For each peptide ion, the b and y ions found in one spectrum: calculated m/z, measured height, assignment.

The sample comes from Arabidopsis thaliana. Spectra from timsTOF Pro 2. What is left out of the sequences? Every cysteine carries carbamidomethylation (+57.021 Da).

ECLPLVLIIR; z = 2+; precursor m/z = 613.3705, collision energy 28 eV
(290.081,7437) = b2
(401.287,5444) = y3
(403.165,6387) = b3
(514.371,4712) = y4
(613.440,8955) = y5
(712.370,3770) = b6
(726.524,4817) = y6
(823.576,10000) = y7
(825.454,5601) = b7
(936.660,2146) = y8

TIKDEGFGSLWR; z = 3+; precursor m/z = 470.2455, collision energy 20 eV
(361.198,6338) = y2
(474.282,8169) = y3
(561.314,8628) = y4
(597.799,10000) = y10²⁺
(618.336,6792) = y5
(644.325,6562) = b6
(765.404,6260) = y6
(848.415,9771) = b8
(935.447,8779) = b9

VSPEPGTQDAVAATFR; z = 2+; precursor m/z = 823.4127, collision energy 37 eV
(413.203,5513) = b4
(565.309,8506) = y5
(664.378,10000) = y6
(735.415,5513) = y7
(796.384,5117) = b8
(1136.569,5117) = y11
(1223.590,3149) = b13
(1362.665,6533) = y13
(1459.718,4016) = y14

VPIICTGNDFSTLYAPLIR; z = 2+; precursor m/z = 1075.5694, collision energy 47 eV
(310.213,4133) = b3
(401.287,5469) = y3
(498.340,8267) = y4
(569.377,2800) = y5
(684.375,10000) = b6
(732.440,4734) = y6
(946.572,5332) = y8
(970.466,1267) = b9
(1033.604,8335) = y9
(1180.672,3000) = y10
(1466.764,3201) = y13

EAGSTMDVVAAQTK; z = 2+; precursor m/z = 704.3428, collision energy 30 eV
(248.160,7700) = y2
(345.140,8198) = b4
(447.256,5156) = y4
(518.293,4658) = y5
(577.229,10000) = b6
(617.362,4348) = y6
(692.256,6025) = b7
(716.430,7578) = y7
(831.457,8325) = y8
(962.498,3789) = y9
(1032.467,559) = b11
(1063.545,4722) = y10
(1150.577,5713) = y11
(1207.599,4038) = y12

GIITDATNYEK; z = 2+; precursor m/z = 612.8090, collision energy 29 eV
(284.197,4775) = b3
(553.262,2773) = y4
(571.309,6841) = b6
(654.309,6519) = y5
(725.346,5869) = y6
(840.373,10000) = y7
(941.421,5615) = y8
(1054.505,3420) = y9